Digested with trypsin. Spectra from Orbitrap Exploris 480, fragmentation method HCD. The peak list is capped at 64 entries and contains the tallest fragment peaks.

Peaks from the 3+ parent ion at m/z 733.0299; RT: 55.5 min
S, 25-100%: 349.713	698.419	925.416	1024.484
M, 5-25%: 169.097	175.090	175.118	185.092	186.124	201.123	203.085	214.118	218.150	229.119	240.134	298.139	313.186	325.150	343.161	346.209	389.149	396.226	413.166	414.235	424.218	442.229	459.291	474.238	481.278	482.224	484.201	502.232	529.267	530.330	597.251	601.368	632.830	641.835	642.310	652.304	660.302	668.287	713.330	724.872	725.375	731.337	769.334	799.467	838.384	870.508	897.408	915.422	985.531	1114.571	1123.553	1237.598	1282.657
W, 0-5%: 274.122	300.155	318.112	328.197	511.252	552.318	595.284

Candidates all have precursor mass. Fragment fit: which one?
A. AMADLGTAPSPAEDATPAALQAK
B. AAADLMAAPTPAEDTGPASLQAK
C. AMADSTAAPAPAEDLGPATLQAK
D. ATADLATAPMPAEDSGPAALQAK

Choice A (AMADLGTAPSPAEDATPAALQAK). The b and y ions that match come to 20 for A, 5 for B, 6 for C and 7 for D.

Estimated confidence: high
Interpreted peaks:
internal AP 169.097
a2 175.090
internal PS 185.092
y2-NH3 201.123
b2 203.085
y2 218.150
internal PAA 240.134
b3 274.122
internal PAE 298.139
internal ADL 300.155
internal ALQ 313.186
internal MAD 318.112
y3-H2O 328.197
y3 346.209
y7^2 349.713
b4 389.149
internal PAED 413.166
y4 459.291
a5 474.238
internal PAALQ 481.278
internal PSPAE 482.224
internal PAEDA 484.201
b5 502.232
y5 530.330
internal PAALQA 552.318
internal PSPAED 597.251
y6 601.368
y13-H2O^2 632.830
y13^2 641.835
b7 660.302
y7 698.419
b8-H2O 713.330
y15-H2O^2 724.872
y15-H2O^2 M+1 725.375
b8 731.337
y8 799.467
y9 870.508
b10-H2O 897.408
b10 915.422
y10 985.531
y11 1114.571
y13 1282.657
Probably co-isolated: EVNVVSWGGAYER (2+, m/z 733.35): y1 175.118, b2 229.119, b3 343.161, b4 442.229, y5 595.284, y6 652.304, y7 838.384, y8 925.416, y9 1024.484, y10 1123.553, y11 1237.598